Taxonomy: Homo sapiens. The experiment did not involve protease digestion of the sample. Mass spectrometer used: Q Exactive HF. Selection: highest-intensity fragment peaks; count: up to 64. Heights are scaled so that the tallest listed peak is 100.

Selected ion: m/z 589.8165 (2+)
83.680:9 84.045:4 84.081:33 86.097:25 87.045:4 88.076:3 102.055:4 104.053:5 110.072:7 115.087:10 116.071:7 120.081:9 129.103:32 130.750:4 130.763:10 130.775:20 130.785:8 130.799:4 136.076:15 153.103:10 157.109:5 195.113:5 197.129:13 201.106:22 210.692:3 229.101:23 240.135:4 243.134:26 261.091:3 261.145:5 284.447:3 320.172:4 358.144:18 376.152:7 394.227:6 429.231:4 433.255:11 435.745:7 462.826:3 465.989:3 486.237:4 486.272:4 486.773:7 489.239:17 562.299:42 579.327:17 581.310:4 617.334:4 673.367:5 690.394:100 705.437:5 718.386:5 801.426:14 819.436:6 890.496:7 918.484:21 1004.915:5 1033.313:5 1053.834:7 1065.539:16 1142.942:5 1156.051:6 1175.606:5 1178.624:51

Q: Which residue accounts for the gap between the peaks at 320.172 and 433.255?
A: Measured gap 113.083 versus residue mass 113.084: a match to leucine or isoleucine (L/I).

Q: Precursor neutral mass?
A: 1177.618 Da, found by subtracting 1.00728 from the m/z and multiplying the difference by 2.

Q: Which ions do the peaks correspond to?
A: 261.145 [y2 +EI]; 489.239 [y4 +PM]; 617.334 [y5 +K]; 320.172 [b2 +RY]; 433.255 [b3 +L]; 562.299 [b4 +E]; 690.394 [b5 +K]; 394.227 [b6++ +P]; 918.484 [b7 +M]; 243.134 [y2-H2O]; 673.367 [b5-NH3]; 890.496 [a7]; 1178.624 [precursor]; 358.144 [internal-PME]; 486.237 [internal-EKPM]; 84.045 [E-H2O immonium]; 84.081 [K-NH3 immonium]; 86.097 [L/I immonium]; 102.055 [E immonium]; 104.053 [M immonium]; 136.076 [Y immonium]

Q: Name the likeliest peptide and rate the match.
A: RYLEKPMEI
Chance of being right: 99%
Lower-ranked matches: none

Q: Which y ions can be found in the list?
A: y2, y4 and y5.

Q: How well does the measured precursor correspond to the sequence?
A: Calculation gives m/z 589.8155, hence an error of +1.6 ppm.

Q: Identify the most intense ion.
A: The m/z 690.394 peak is b5, meaning the first 5 residues (RYLEK), charge 1+.

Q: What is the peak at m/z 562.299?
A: m/z 562.299 is labelled b4, which refers to the first 4 residues (RYLE), charge 1+.